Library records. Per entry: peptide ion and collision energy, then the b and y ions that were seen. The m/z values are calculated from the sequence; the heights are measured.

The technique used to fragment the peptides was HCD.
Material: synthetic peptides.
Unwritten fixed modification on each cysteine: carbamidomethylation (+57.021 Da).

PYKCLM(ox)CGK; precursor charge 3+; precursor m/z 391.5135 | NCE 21
147.113 30 y1
204.134 10 y2
261.123 40 b2
331.670 30 b5++
364.165 70 y3
392.661 10 y6++
456.709 260 y7++
511.200 70 y4
513.714 30 b8++
538.240 999 y8++
624.284 50 y5
784.315 150 y6

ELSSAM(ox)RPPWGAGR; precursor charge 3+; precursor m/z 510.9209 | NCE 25
175.119 10 y1
243.134 100 b2
330.166 10 b3
360.199 80 y4
370.696 50 y7++
448.746 170 y8++
493.242 40 b9++
522.264 440 y9++
546.278 30 y5
557.782 470 y10++
601.298 390 y11++
643.331 40 y6
644.814 999 y12++
701.356 20 y13++
740.384 40 y7

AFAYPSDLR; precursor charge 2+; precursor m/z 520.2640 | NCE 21
219.113 460 b2
288.203 80 y2
290.150 599 b3
294.161 90 y5++
375.693 100 y6++
411.211 20 y7++
453.213 150 b4
484.745 50 y8++
490.262 20 y4
587.315 999 y5
750.378 240 y6
821.415 460 y7

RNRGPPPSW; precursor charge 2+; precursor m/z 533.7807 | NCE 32
205.097 430 y1
271.151 221 b2
292.129 105 y2
339.693 360 b6++
388.220 221 b7++
389.182 360 y3
427.252 302 b3
431.736 604 b8++
484.274 302 b4
486.235 999 y4
583.287 779 y5
640.309 267 y6
796.410 139 y7
910.453 314 y8

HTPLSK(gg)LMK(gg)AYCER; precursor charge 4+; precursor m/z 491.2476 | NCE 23
175.119 110 y1
232.600 70 y3++
239.114 400 b2
304.162 140 y2
314.131 190 y4++
349.650 50 y5++
389.714 110 b6++
422.233 80 b9+++
445.912 170 b10+++
446.256 230 b7++
449.251 549 b4
464.192 779 y3
470.719 619 y6++
476.236 180 y9+++
500.266 120 b11+++
505.247 220 y10+++
511.776 150 b8++
536.239 909 y7++
575.292 140 y12+++
592.781 999 y8++
608.975 90 y13+++
627.255 919 y4
632.845 130 b9++
668.364 230 b10++
698.293 589 y5
713.850 210 y9++
757.366 320 y10++

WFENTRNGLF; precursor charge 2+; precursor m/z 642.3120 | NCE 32
166.086 480 y1
279.170 40 y2
334.155 80 b2
606.336 90 y5
707.383 140 y6
821.426 380 y7
950.469 999 y8
1005.454 100 b8
1097.537 589 y9
1118.538 60 b9

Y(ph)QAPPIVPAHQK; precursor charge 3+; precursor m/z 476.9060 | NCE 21
147.113 20 y1
290.664 450 y5++
340.198 80 y6++
372.096 380 b2
412.230 10 y3
443.133 120 b3
445.266 100 y8++
483.267 20 y4
493.793 999 y9++
529.311 869 y10++
540.185 20 b4
580.320 849 y5
637.238 10 b5
679.389 80 y6
750.322 310 b6
849.391 80 b7
889.525 150 y8

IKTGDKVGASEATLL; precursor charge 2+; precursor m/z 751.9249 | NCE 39
132.102 170 y1
242.186 999 b2
245.186 769 y2
343.234 250 b3
346.234 30 y3
479.272 40 b10++
515.282 240 b5
543.793 90 b11++
579.312 90 b12++
629.836 30 b13++
643.377 280 b6
686.378 40 b14++
742.446 230 b7
799.467 80 b8
870.504 210 b9
957.536 130 b10
1086.579 120 b11
1157.616 180 b12
1258.664 150 b13

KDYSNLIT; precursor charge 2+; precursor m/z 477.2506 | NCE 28
120.066 320 y1
233.150 90 y2
244.129 20 b2
304.637 10 b5++
361.179 20 b6++
407.193 20 b3
494.225 20 b4
608.267 340 b5
721.352 999 b6
834.436 200 b7